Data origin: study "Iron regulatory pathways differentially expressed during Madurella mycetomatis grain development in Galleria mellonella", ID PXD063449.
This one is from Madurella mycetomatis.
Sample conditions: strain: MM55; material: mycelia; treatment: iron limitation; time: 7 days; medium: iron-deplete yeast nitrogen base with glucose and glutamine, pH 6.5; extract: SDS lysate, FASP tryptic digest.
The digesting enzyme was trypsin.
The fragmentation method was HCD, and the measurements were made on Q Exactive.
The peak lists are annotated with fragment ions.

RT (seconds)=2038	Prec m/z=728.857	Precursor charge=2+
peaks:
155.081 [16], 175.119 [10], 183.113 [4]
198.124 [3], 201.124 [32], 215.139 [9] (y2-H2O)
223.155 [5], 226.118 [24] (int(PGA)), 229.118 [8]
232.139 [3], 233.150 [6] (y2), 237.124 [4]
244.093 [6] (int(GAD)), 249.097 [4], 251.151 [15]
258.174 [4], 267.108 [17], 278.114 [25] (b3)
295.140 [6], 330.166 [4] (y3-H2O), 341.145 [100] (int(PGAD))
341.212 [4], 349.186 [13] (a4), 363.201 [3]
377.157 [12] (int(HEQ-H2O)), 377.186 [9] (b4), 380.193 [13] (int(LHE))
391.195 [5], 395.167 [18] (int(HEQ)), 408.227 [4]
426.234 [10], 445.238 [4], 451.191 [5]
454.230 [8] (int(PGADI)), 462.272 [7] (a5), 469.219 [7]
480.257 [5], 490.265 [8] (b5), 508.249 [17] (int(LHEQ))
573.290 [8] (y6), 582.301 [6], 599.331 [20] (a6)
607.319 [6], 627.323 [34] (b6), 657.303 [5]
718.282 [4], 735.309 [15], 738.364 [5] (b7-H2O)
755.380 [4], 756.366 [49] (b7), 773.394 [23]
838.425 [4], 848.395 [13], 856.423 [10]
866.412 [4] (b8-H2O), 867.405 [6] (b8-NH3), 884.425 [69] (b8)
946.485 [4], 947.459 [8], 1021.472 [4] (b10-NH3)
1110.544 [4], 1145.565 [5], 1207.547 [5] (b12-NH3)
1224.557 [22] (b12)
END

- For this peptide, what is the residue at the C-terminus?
  T (threonine).

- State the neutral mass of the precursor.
  Applying (m/z − 1.00728) × 2 yields 1455.699 Da.

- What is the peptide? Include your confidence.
  GGYVLHEQPGADIT
Probability correct: 99%

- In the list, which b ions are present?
  b3, b4, b5, b6, b7, b8 and b12.